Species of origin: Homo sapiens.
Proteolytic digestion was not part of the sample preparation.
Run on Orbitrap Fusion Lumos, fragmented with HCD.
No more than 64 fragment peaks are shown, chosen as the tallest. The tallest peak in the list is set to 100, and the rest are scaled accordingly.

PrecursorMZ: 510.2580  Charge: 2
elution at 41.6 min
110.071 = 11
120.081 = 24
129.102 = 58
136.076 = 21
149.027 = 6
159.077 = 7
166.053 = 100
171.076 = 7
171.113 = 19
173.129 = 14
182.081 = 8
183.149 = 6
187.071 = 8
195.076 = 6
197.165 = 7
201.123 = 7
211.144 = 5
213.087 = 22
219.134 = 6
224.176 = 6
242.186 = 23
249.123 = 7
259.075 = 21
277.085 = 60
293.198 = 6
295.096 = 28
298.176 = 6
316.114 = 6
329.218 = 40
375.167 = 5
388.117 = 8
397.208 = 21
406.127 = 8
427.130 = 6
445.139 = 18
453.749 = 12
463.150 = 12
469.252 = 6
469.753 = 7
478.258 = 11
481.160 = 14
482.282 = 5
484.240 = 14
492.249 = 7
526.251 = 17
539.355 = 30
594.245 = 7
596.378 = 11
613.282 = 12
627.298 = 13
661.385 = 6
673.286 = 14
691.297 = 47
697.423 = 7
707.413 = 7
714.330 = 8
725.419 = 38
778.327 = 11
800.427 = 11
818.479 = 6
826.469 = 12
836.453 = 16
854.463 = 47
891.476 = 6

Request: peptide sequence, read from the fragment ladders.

The precursor at m/z 510.2580, charge 2+, has a neutral mass of 1018.501 Da.

y series from the C-terminal end, starting value H2O + H+ (19.018):
y1 166.053: +147.035 = M(+15.99)
y2 295.096: +129.043 = E
y? 481.160: +186.064 = a gap consistent with W, or A + D, or E + G
y? 594.245: +113.085 = L/I
y? 691.297: +97.052 = P
y? 778.327: +87.030 = S
Subtract the last y ion from the whole peptide (MH+): 241.18 = a gap consistent with K + L/I

We read the b series from the N-terminus, starting from a proton (1.007):
b2 242.186: +241.179 = a gap consistent with K + L/I
b3 329.218: +87.032 = S
b5 539.355: +210.137 = a gap consistent with L/I + P
b6 596.378: +57.023 = G
b7 725.419: +129.041 = E
b8 854.463: +129.044 = E
Final b -> MH+ less water: 147.04 = M(+15.99)

Combined: <gap 241.179>SPLGEEM(ox). These steps give only the mass of each gap. Each L may be isoleucine.

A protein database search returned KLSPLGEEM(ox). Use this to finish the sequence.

KL weighs 241.179, for the gap of 241.179.
The whole peptide comes to 1018.500 Da, against 1018.501 measured.

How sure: 99%
Fragment matches: 166.053 [y1]; 277.085 [y2-H2O]; 691.297 [y6]; 854.463 [b8]; 329.218 [b3]; 725.419 [b7]; 539.355 [b5]; 295.096 [y2]; 242.186 [b2]; 397.208 [int(PLGE)]; 171.113 [int(LG)]; 526.251 [int(PLGEE)]; 836.453 [b8-H2O]; 173.129 [int(LS-CO)]; 481.160 [y4]; 673.286 [y6-H2O]; 627.298 [y6-CH4SO]; 826.469 [a8]; 463.150 [y4-H2O]; 596.378 [b6]; 778.327 [y7]; 478.258 [p-CH4SO(2+)]; 187.071 [int(GE)]; 714.330 [y7-CH4SO]; 406.127 [y3-H2O]; 707.413 [b7-H2O]; 697.423 [a7]; 159.077 [int(GE-CO)]; 201.123 [int(LS)]; 594.245 [y5]; 298.176 [int(LSP)]; 316.114 [int(GEE)]; 224.176 [b2-H2O]; 183.149 [int(PL-CO)]; 211.144 [int(PL)]